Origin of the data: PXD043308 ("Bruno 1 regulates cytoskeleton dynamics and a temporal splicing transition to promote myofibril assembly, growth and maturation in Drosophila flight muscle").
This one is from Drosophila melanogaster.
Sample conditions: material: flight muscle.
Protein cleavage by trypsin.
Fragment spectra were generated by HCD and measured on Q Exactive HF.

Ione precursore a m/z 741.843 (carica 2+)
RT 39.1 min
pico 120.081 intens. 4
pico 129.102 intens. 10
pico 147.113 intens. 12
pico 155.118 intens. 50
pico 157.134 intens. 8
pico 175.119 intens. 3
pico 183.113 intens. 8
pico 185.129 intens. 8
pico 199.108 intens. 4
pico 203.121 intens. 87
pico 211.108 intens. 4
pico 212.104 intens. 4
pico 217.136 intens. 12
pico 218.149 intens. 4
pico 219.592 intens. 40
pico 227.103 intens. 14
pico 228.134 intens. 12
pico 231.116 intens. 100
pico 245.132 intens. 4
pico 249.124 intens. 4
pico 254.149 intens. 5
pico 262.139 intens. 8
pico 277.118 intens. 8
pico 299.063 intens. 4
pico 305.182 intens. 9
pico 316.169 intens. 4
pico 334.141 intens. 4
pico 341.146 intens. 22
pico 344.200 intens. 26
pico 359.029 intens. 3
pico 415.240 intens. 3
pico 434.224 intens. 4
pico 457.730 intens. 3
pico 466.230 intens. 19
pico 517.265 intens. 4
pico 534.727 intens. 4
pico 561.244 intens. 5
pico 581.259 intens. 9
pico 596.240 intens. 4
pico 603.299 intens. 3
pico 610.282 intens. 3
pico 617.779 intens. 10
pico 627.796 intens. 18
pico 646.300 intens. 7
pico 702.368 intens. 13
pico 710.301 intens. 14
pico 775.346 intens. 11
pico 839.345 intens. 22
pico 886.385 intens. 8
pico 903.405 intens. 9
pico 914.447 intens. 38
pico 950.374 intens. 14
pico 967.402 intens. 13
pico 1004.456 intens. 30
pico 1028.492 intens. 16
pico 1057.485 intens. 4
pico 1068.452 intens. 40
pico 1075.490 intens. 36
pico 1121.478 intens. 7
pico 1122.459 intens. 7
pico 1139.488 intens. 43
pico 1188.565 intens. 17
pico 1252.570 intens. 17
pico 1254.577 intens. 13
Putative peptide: VMIATQEEM(ox)ESAK
Confidence: very strong
Mods: oxidation on M9
Elemental formula: C60H103N15O24S2
Matched intensity: 62%
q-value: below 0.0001
Source protein: NADH dehydrogenase [ubiquinone] 1 beta subcomplex subunit 7 (ND-B18, Q9VXZ0)
Residues: 36-48
Order not shown by the fragments: V1-M2
Peak identities: 231.12 (b2), 203.12 (a2), 1139.49 (y10), 1068.45 (y9), 1075.49 (y10-CH4SO), 1004.46 (y9-CH4SO), 344.20 (b3), 839.35 (y7), 1252.57 (y11), 950.37 (y8-NH3), 710.30 (y6), 967.40 (y8), 147.11 (y1), 217.14 (int. MI-CO), 775.35 (y7-CH4SO), 129.10 (y1-H2O), 617.78 (y11-H2O^2), 305.18 (y3), 903.41 (y8-CH4SO), 581.26 (y5), 157.13 (int. IA-CO), 185.13 (int. IA), 646.30 (y6-CH4SO), 1122.46 (y10-NH3), 1121.48 (y10-H2O), 561.24 (y10-H2O^2), 517.27 (y5-CH4SO), 434.22 (y4), 245.13 (int. MI), 218.15 (y2), 316.17 (int. MIA), 534.73 (y9^2), 415.24 (b4)
Looks chimeric with: LNPENPDVYHQR (2+, m/z 741.36): 175.12 (y1), 228.13 (b2), 603.30 (y4), 702.37 (y5), 914.45 (y7), 1028.49 (y8), 1254.58 (y10)